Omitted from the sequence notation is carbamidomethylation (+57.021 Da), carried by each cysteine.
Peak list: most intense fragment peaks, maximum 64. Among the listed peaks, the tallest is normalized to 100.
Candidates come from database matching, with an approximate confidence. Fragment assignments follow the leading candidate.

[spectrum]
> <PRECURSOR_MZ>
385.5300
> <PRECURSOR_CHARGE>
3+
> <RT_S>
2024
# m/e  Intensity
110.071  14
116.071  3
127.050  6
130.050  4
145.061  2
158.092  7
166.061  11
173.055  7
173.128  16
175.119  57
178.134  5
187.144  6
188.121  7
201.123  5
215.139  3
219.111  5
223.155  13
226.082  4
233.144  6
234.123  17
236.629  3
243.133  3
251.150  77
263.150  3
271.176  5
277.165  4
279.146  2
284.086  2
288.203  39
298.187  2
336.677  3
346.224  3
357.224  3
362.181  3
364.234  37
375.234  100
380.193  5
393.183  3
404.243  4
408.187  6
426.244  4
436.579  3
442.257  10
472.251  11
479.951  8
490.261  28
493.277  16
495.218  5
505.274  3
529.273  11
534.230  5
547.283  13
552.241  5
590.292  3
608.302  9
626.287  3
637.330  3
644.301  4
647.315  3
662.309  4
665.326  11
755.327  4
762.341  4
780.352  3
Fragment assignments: y3 375.234 | b2 251.150 | y1 175.119 | y2 288.203 | b3 364.234 | y4 490.261 | internal SI-CO 173.128 | b4 493.277 | imm. H 110.071 | y5 547.283 | a2 223.155 | y4-H2O 472.251 | b6 665.326 | y5-H2O 529.273 | b5 608.302 | internal DG 173.055 | y3²⁺ 188.121 | y1-NH3 158.092 | internal SI 201.123 | y2-NH3 271.176 | internal HIE 380.193 | internal HIED 495.218 | y6-H2O 644.301 | b7-H2O 762.341 | y6 662.309 | b6-H2O 647.315 | y3-H2O 357.224 | internal IE 243.133 | a6 637.330 | b7 780.352 | internal IE-CO 215.139 | internal HIE-H2O 362.181 | b3-H2O 346.224 | y4-H2O²⁺ 236.629 | b5-H2O 590.292 | internal DG-CO 145.061
Top candidate: LHIEDGDSIR
Confidence: firm, 99%
Mods: none
Formula: C48H79N15O18
Precursor mass error: -4.0 ppm
Bond coverage: 8 of 9
Protein: Persulfide dioxygenase ETHE1, mitochondrial (ETHE1, O95571)
Taxon: Homo sapiens
Measured neutral mass: 1153.568 Da
Residues the ladder does not order: L1-H2

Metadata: Source organism: Homo sapiens. MS2 fragmentation method: HCD.